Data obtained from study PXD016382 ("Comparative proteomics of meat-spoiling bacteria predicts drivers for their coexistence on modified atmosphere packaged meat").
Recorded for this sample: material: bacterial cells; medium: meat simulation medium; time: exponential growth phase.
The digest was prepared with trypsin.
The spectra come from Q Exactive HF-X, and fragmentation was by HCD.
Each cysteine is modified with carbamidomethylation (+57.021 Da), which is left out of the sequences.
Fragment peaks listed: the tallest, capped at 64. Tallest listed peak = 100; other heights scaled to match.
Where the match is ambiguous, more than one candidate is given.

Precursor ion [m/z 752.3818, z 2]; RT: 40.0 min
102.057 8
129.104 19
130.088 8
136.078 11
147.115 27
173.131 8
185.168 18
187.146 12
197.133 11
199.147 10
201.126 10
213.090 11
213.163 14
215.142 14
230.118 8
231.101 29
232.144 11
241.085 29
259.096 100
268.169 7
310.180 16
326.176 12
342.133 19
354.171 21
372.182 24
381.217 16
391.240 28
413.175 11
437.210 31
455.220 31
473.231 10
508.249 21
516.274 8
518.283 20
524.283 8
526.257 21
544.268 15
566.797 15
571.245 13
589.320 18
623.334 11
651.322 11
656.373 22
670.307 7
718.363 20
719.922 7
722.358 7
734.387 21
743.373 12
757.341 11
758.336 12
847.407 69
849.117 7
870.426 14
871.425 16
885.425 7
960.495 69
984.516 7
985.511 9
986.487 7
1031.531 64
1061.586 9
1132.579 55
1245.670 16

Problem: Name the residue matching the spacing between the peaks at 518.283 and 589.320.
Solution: Measured gap 71.037 versus residue mass 71.037: a match to alanine (A).

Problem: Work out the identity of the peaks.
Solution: 102.057 a1; 129.104 y1-H2O; 130.088 y1-NH3; 136.078 Imm-Y; 147.115 y1; 187.146 internal-LT-CO; 197.133 internal-LT-H2O; 215.142 internal-LT; 231.101 a2; 241.085 b2-H2O; 259.096 b2; 310.180 y2; 354.171 b3-H2O; 372.182 b3; 381.217 y3; 455.220 b4-H2O; 473.231 b4; 516.274 y9 2+; 518.283 y4; 526.257 b5-H2O; 544.268 b5; 566.797 y10 2+; 589.320 y5; 623.334 y11 2+; 718.363 y6; 743.373 precursor-H2O 2+; 847.407 y7; 960.495 y8; 986.487 b9; 1031.531 y9; 1132.579 y10; 1245.670 y11

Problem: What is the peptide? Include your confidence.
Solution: EELTAIEEAHAYK [99%]

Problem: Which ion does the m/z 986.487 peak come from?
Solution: The ion at m/z 986.487 is b9, corresponding to the first 9 residues (EELTAIEEA), charge 1+.

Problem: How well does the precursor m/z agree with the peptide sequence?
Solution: A theoretical m/z of 752.3699 puts the error at +15.8 ppm.